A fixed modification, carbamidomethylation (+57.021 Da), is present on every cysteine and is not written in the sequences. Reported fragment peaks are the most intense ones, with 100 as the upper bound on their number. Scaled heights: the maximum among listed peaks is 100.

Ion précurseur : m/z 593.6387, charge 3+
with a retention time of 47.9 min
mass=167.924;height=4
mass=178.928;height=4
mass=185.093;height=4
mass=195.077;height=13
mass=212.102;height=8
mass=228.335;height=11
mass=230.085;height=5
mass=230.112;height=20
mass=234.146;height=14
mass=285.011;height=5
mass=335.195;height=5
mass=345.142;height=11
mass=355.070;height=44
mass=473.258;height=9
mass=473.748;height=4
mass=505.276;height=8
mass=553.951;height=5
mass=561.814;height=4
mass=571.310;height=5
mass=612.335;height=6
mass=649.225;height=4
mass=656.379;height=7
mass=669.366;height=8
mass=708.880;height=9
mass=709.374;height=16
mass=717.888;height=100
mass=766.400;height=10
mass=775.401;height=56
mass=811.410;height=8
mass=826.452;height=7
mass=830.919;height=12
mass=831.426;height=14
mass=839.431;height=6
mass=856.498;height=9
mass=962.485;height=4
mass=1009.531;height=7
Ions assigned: y2 at 234.146; y3 at 335.195; y9 at 1009.531; y9++ at 505.276; y10++ at 561.814; y11++ at 612.335; y12++ at 669.366; y13++ at 717.888; y14++ at 775.401; y15++ at 839.431; b2 at 230.112; b3 at 345.142; y13-H2O++ at 708.880; y13-NH3++ at 709.374; y14-H2O++ at 766.400; y15-NH3++ at 830.919; b2-H2O at 212.102; y15-NH3++ isotope at 831.426
Proposed sequence: TQDPNTIFRGNSLTSK [0.99]
Modified residues: none | Calculated mass: 1777.8959 Da | Precursor error: -0.9 ppm | Share of listed intensity explained: 67% | Bond coverage: 9 of 15 | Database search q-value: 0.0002 | Protein: Ras GTPase-activating protein 3 (Rasa3, Q60790) | Protein positions: 363-378 | Organism: Mus musculus | Precursor neutral mass: 1777.894 Da

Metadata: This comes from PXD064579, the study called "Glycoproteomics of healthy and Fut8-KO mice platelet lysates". The origin of the sample is Mus musculus. Conditions of this sample: material: platelet lysate; extract: HILIC glycopeptide enrichment of tryptic peptides. The enzyme used for digestion was trypsin. Mass spectrometer: Orbitrap Exploris 480. Fragmentation method: HCD.